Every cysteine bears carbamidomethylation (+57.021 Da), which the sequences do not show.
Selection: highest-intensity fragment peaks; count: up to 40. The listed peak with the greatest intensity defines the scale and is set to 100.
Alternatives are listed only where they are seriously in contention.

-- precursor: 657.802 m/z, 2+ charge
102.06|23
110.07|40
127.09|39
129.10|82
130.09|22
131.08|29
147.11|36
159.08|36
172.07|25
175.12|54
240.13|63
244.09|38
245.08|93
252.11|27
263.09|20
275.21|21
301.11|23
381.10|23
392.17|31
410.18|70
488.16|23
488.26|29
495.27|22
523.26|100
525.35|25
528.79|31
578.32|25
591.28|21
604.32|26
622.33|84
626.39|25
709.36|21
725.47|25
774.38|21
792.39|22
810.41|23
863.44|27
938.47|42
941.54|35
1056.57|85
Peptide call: GGHSAIVSTAGNED
Confidence: very high
Chemical formula: C52H83N17O23
Calculated mass: 1313.5848 Da
Backbone bonds with an ion: 9 of 13
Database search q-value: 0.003
Neutral mass: 1313.589 Da
Fragment assignments: 523.26: b6, 245.08: y2-H2O, 622.33: b7, 410.18: b5, 938.47: b11, 110.07: imm(H), 244.09: NE internal, 159.08: SA internal, 392.17: b5-H2O, 131.08: SA-CO internal, 252.11: b3, 863.44: b10-H2O, 604.32: b7-H2O, 172.07: GN internal, 102.06: imm(E), 810.41: b9, 488.16: y5-NH3, 301.11: GNE internal, 495.27: a6, 792.39: b9-H2O, 709.36: b8, 591.28: b13++, 263.09: y2

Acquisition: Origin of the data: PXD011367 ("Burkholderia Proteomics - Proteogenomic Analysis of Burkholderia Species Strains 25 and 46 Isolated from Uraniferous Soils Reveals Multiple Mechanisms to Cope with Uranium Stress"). The sample material stems from Burkholderia sp. H5.7(2011). Digest: trypsin. MS instrument: Q Exactive.